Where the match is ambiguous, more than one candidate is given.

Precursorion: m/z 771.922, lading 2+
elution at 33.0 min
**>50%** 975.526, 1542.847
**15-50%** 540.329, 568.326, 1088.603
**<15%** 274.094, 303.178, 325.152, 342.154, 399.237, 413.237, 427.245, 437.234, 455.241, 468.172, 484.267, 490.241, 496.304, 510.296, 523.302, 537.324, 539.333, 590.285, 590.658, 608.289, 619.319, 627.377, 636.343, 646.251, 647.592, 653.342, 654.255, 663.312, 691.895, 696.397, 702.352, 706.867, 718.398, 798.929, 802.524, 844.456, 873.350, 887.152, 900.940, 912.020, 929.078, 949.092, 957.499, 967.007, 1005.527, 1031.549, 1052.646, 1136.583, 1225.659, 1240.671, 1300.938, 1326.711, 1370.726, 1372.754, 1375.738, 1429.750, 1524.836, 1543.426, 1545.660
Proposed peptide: LGFHLPLEVAYQR
Probability correct: 99%
Next best: none
Mods: none
Formula: C73H111N19O18
Theoretical neutral mass: 1541.8354 Da
Explained intensity: 83%
Backbone bonds with an ion: 7 of 12
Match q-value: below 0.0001
Taxon: Homo sapiens
Precursor neutral mass: 1541.829 Da
Interpreted peaks: 303.178 = y2, 636.343 = y5, 975.526 = y8, 1088.603 = y9, 1225.659 = y10, 1372.754 = y11, 1429.750 = y12, 455.241 = b4, 568.326 = b5, 1240.671 = b11, 619.319 = y5-NH3, 957.499 = y8-H2O, 706.867 = y12-NH3^2, 437.234 = b4-H2O, 427.245 = a4, 540.329 = a5, 1542.847 = parent, 342.154 = GFH internal, 413.237 = LEVA internal, 510.296 = PLEVA internal

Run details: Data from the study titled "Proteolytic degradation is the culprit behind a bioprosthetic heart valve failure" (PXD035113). The sample was obtained from Homo sapiens. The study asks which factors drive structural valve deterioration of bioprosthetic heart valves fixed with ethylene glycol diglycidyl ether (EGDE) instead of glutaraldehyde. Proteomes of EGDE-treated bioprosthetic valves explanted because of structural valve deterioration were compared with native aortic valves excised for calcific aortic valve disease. Digestion was done with trypsin. The data come from maXis.